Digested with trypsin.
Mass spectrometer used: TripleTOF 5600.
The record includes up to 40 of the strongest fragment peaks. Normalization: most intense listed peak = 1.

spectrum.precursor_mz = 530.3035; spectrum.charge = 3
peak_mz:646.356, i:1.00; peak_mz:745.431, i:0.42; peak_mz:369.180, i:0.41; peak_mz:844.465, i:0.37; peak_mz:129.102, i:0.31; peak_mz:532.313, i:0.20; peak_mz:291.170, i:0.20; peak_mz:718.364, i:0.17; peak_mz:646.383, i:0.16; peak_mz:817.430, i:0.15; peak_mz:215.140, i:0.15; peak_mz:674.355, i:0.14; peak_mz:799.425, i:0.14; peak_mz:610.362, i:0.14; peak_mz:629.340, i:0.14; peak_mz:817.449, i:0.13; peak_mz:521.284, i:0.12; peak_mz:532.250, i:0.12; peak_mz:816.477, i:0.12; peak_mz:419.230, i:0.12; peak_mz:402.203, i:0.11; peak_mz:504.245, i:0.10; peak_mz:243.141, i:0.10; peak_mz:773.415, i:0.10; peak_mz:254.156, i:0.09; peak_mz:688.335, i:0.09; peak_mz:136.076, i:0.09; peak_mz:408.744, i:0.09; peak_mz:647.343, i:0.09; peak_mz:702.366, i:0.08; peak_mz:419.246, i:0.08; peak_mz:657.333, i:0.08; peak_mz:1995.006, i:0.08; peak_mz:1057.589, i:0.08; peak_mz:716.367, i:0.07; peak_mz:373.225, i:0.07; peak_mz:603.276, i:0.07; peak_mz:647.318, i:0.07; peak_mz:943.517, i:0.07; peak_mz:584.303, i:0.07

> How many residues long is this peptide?
It contains 15 residues.

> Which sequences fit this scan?
LKPGVDYAVNLQSGK
ID confidence: firm, 99%

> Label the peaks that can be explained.
129.102: y1-H2O, 136.076: immonium Y, 291.170: y3, 369.180: internal PGVD, 402.203: y4-NH3, 408.744: y8^2, 419.230: y4, 532.313: y5, 610.362: b6, 629.340: y6-NH3, 646.356: y6, 674.355: y13^2, 745.431: y7, 773.415: b7, 799.425: y8-NH3, 816.477: y8, 844.465: b8, 1057.589: b10

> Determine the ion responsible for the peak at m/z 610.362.
m/z 610.362 is assigned as b6, that is, the first 6 residues (LKPGVD), charge 1+.

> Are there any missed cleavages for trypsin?
Count: 0.